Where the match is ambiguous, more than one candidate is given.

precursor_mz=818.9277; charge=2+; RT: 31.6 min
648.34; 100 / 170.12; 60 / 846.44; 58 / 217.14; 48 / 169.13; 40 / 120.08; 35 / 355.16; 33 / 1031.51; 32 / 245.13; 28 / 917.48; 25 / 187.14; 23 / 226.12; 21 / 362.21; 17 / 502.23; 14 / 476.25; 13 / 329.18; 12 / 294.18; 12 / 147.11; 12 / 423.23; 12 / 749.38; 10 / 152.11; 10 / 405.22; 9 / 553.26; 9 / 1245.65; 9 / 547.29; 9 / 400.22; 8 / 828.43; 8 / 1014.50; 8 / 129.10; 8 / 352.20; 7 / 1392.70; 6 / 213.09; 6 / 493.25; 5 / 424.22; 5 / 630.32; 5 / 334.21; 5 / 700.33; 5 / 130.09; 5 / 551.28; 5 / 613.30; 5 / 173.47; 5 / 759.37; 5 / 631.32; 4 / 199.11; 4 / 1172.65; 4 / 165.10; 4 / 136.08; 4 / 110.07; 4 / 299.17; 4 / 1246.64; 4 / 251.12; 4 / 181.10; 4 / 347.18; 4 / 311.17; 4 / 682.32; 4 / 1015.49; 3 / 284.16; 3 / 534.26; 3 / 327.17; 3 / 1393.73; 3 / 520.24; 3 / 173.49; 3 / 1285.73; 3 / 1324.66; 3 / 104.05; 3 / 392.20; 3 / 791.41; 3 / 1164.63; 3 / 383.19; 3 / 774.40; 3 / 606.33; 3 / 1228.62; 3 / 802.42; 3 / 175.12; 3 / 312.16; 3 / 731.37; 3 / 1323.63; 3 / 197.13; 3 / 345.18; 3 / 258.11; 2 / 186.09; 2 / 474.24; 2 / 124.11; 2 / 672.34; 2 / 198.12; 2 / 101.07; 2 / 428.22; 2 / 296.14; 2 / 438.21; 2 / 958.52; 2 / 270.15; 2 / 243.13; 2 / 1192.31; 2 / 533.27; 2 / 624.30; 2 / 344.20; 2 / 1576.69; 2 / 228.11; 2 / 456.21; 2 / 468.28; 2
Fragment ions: 147.11 -> y1, 294.18 -> y2, 423.23 -> y3, 551.28 -> y4, 648.34 -> y5, 749.38 -> y6, 846.44 -> y7, 917.48 -> y8, 1031.51 -> y9, 1245.65 -> y10, 1392.70 -> y11, 245.13 -> b2, 392.20 -> b3, 606.33 -> b4, 791.41 -> b6, 672.34 -> b11^2, 129.10 -> y1-H2O, 130.09 -> y1-NH3, 405.22 -> y3-H2O, 533.27 -> y4-H2O, 534.26 -> y4-NH3, 630.32 -> y5-H2O, 631.32 -> y5-NH3, 731.37 -> y6-H2O, 828.43 -> y7-H2O, 1014.50 -> y9-NH3, 1228.62 -> y10-NH3, 217.14 -> a2, 181.10 -> internal-PT-H2O, 186.09 -> internal-NA, 198.12 -> internal-PQ-CO, 199.11 -> internal-PT, 226.12 -> internal-PQ, 258.11 -> internal-QE, 270.15 -> internal-APT, 327.17 -> internal-TPQ, 329.18 -> internal-K[hydroxyisobutyryl]N, 334.21 -> internal-FK[hydroxyisobutyryl]-CO, 355.16 -> internal-PQE, 362.21 -> internal-FK[hydroxyisobutyryl], 400.22 -> internal-K[hydroxyisobutyryl]NA, 424.22 -> internal-PTPQ, 456.21 -> internal-TPQE, 476.25 -> internal-FK[hydroxyisobutyryl]N, 493.25 -> internal-MFK[hydroxyisobutyryl], 502.23 -> internal-PQEF, 547.29 -> internal-FK[hydroxyisobutyryl]NA, 553.26 -> internal-PTPQE, 700.33 -> internal-PTPQEF, 101.07 -> immonium Q, 104.05 -> immonium M, 120.08 -> immonium F
Suggested sequence: LMFK[hydroxyisobutyryl]NAPTPQEFK (good)
Modified residues: hydroxyisobutyrylation on K4
Intensity explained: 70%
Bonds covered: 11 of 12
Neutral mass: 1635.841 Da

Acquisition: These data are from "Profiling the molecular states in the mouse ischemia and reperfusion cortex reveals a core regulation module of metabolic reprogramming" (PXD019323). Sample organism: Mus musculus. Proteolysis was carried out with trypsin. The spectra come from Q Exactive Plus, and fragmentation was by HCD.